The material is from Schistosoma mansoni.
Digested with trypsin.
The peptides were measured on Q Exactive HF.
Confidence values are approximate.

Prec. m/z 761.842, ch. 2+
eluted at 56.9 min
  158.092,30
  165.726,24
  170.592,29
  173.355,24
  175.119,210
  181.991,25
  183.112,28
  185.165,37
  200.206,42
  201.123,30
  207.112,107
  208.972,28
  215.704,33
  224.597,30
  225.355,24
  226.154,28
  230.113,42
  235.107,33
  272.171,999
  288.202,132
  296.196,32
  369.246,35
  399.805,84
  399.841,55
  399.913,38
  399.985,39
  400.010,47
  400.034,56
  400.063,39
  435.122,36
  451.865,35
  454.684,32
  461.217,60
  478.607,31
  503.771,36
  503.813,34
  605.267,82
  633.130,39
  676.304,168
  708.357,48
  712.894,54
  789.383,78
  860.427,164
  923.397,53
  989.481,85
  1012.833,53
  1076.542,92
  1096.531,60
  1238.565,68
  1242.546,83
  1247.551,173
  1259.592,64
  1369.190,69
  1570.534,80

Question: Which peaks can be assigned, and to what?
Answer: 175.119 = y1, 605.267 = y4, 676.304 = y5, 789.383 = y6, 860.427 = y7, 1247.551 = y10, 158.092 = y1-NH3

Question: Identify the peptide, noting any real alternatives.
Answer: QFEEEALAWEDR (99%)